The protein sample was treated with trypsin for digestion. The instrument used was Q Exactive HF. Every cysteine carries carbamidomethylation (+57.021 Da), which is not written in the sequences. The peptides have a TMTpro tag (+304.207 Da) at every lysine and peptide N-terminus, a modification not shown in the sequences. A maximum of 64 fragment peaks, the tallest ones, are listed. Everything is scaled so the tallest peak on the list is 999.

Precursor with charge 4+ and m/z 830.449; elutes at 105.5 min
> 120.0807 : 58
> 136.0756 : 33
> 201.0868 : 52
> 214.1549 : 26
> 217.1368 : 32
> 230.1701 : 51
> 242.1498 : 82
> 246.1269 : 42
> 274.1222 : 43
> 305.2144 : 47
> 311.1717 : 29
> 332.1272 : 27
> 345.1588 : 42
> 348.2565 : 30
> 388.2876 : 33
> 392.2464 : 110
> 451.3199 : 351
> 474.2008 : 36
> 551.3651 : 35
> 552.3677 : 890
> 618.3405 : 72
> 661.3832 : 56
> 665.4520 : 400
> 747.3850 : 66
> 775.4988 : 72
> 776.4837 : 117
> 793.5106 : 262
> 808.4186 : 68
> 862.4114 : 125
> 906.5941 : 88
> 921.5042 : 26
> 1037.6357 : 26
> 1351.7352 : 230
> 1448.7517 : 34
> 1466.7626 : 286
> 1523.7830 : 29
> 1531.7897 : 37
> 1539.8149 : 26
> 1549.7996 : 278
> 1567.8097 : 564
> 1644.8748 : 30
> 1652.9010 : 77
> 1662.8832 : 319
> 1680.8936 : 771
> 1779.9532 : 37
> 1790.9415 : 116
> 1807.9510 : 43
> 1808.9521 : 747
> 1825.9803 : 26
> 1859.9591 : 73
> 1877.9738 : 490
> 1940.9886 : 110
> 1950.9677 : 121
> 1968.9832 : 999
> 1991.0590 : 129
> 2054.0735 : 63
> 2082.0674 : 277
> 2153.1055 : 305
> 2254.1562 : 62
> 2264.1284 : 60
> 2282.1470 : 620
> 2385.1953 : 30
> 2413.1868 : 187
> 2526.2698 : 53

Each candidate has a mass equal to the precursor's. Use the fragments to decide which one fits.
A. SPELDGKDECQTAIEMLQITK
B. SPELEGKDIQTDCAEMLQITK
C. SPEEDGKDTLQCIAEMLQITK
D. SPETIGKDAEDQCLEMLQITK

The answer is SPEEDGKDTLQCIAEMLQITK, option C. Matched b and y fragment ions: 13 for A, 13 for B, 21 for C and 12 for D.

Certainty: 99%
Fragment annotation: AE internal at 201.0868, LQ-CO internal at 214.1549, LQ internal at 242.1498, CI-CO internal at 246.1269, CI internal at 274.1222, tag ion at 305.2144, AEM internal at 332.1272, CIA internal at 345.1588, b1+ at 392.2464, y1+ at 451.3199, CIAE internal at 474.2008, y2+ at 552.3677, b3+ at 618.3405, y3+ at 665.4520, b4+ at 747.3850, y4-H2O+ at 775.4988, y4-NH3+ at 776.4837, y4+ at 793.5106, b5+ at 862.4114, y5+ at 906.5941, y6+ at 1037.6357, b7+ at 1351.7352, b8-H2O+ at 1448.7517, b8+ at 1466.7626, a9+ at 1539.8149, b9-H2O+ at 1549.7996, b9+ at 1567.8097, a10+ at 1652.9010, b10-H2O+ at 1662.8832, b10+ at 1680.8936, b11-H2O+ at 1790.9415, b11+ at 1808.9521, a12+ at 1940.9886, b12-H2O+ at 1950.9677, b12+ at 1968.9832, a13+ at 2054.0735, b13+ at 2082.0674, b14+ at 2153.1055, a15+ at 2254.1562, b15-H2O+ at 2264.1284, b15+ at 2282.1470, a16+ at 2385.1953, b16+ at 2413.1868, b17+ at 2526.2698